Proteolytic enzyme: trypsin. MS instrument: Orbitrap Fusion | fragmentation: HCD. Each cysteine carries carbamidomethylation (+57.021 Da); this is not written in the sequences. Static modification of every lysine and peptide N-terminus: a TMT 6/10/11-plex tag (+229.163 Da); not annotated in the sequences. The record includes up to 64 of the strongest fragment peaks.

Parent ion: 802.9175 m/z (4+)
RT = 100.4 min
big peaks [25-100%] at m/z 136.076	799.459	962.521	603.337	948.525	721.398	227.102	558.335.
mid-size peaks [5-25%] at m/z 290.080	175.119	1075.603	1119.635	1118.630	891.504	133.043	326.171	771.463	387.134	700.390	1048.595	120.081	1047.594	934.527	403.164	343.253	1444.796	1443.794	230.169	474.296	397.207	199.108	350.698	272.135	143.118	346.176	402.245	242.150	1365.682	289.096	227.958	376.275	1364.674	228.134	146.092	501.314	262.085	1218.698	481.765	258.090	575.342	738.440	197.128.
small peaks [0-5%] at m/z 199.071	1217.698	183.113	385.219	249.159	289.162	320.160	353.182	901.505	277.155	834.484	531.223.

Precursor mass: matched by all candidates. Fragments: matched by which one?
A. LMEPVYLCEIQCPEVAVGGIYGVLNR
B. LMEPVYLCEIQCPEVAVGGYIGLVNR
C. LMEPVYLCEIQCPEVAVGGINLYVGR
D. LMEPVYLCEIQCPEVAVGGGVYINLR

The answer is LMEPVYLCEIQCPEVAVGGIYGVLNR, option A. b and y ions matched to peaks: 21 for A, 19 for B, 17 for C and 17 for D.

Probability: 0.99
What each peak is:
133.04,immonium C(cam)
136.08,immonium Y
175.12,y1
197.13,internal PV
199.11,internal EP-CO
227.10,internal EP
228.13,internal LN
230.17,whole tag
242.15,internal IQ
249.16,internal YL-CO
258.09,internal CP
262.09,internal CE-CO
272.14,y2-NH3
277.16,internal YL
289.10,internal QC
289.16,y2
290.08,internal CE
320.16,internal YGV
326.17,internal EPV
343.25,b1
385.22,y3-NH3
387.13,internal CPE
397.21,internal PEVA
402.25,y3
403.16,internal LCE
474.30,b2
501.31,y4
531.22,internal CEIQ
558.34,y5
575.34,a3
603.34,b3
700.39,b4
721.40,y6
771.46,a5
799.46,b5
834.48,y7
891.50,y8
934.53,a6
948.53,y9
962.52,b6
1047.59,y10
1048.60,y10+i
1075.60,b7
1118.63,y11
1119.64,y11+i
1217.70,y12
1218.70,y12+i
1364.67,b9
1365.68,b9+i
1443.79,y14
1444.80,y14+i